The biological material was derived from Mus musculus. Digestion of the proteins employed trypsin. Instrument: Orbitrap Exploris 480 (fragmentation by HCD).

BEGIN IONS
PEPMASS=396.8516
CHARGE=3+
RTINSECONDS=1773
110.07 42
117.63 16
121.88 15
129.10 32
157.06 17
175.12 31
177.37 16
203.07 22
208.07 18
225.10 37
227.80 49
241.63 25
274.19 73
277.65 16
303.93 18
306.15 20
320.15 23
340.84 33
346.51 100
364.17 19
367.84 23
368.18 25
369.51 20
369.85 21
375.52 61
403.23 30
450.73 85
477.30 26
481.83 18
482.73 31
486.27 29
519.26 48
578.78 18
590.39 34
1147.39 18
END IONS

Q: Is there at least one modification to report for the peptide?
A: Yes, this peptide has oxidation on M6.

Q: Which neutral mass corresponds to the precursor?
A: The neutral mass is 1187.533 Da, from (m/z − 1.00728) × 3.

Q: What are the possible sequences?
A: SHREEM[+15.9949]EVR
Confidence in the match: high

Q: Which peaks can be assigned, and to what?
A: 110.07 H immonium; 175.12 y1; 225.10 b2; 274.19 y2; 320.15 b5++; 364.17 b3-NH3; 367.84 y8+++; 368.18 y8+++ isotope; 375.52 prec-CH4SO+++; 403.23 y3; 450.73 y7-CH4SO++; 482.73 y7++; 486.27 y4-CH4SO